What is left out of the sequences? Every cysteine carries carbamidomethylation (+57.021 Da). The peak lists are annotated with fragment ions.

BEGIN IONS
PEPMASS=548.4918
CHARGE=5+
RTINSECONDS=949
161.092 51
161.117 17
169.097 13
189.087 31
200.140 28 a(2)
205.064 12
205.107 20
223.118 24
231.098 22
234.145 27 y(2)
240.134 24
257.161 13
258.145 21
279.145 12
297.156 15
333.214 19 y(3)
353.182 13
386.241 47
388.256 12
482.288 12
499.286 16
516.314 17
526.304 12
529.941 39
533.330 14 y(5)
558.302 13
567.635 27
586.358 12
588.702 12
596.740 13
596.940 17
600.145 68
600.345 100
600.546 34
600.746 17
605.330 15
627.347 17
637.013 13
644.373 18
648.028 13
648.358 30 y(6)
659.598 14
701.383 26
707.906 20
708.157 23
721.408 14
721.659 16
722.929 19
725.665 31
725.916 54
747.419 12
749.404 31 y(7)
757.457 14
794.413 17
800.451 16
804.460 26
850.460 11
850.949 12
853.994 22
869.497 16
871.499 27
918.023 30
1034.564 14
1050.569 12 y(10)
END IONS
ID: NIRNM(+15.99)SVIAHVDHGKSTLTDSLVSK (very likely, 90%)
Mods: oxidation on M5
Explained intensity: 11%
Bond coverage: 6 of 24
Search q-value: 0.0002
Source protein: Eukaryotic translation elongation factor 2 (eEF2, P13060)
Position in protein: 18-42
Taxon: Drosophila melanogaster

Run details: The sample derives from Drosophila melanogaster. Conditions of this sample: material: ovary; genotype: transgenic Zucchini-TurboID; treatment: bait: Zucchini-TurboID; extract: streptavidin-enriched biotinylated peptides. The enzyme used for digestion was trypsin. Acquisition: HCD on Orbitrap Eclipse.